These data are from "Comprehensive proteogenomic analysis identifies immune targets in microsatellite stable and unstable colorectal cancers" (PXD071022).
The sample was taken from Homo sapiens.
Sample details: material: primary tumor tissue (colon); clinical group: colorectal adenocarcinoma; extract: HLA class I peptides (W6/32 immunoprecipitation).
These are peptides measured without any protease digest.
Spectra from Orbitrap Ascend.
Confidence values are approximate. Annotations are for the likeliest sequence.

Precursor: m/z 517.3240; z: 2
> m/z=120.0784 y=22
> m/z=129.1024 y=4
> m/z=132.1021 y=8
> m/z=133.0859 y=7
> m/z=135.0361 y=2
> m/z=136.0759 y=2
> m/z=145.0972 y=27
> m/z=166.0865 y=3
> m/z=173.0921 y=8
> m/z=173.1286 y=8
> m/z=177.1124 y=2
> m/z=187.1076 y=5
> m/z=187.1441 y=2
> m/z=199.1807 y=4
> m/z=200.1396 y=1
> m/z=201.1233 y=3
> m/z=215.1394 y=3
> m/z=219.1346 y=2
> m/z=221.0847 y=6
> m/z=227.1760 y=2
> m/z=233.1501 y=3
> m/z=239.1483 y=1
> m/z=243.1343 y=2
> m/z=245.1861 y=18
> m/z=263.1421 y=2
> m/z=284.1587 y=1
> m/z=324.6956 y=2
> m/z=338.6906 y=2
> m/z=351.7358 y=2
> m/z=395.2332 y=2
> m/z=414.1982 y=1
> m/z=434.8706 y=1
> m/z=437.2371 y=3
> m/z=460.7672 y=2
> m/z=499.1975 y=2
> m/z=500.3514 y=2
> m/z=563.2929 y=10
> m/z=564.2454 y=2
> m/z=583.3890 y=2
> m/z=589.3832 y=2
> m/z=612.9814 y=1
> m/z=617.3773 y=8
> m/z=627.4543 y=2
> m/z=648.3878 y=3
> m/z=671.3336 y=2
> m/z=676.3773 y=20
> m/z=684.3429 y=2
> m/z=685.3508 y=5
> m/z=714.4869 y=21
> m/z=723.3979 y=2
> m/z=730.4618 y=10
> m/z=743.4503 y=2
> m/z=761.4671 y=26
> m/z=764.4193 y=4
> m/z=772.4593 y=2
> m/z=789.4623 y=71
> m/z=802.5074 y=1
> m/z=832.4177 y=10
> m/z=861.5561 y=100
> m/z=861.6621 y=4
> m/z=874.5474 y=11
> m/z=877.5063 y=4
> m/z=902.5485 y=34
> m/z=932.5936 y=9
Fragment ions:
132.1021  y1
245.1861  y2
627.4543  y5
714.4869  y6
861.5561  y7
932.5936  y8
173.0921  b2
563.2929  b5
676.3773  b6
338.6906  b6²⁺
789.4623  b7
395.2332  b7²⁺
902.5485  b8
227.1760  y2-H2O
145.0972  a2
761.4671  a7
874.5474  a8
120.0784  Imm-F
Hits:
1. TAFSRLILI, probability 0.99
Modifications: none
Elemental formula: C49H84N12O12
Precursor error: +0.3 ppm
Share of listed intensity explained: 74%
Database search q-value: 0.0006
Source protein: Pre-mRNA-processing-splicing factor 8 (PRPF8, Q6P2Q9)
Position in protein: 1931-1939
Measured neutral mass: 1032.633 Da
Order not shown by the fragments: none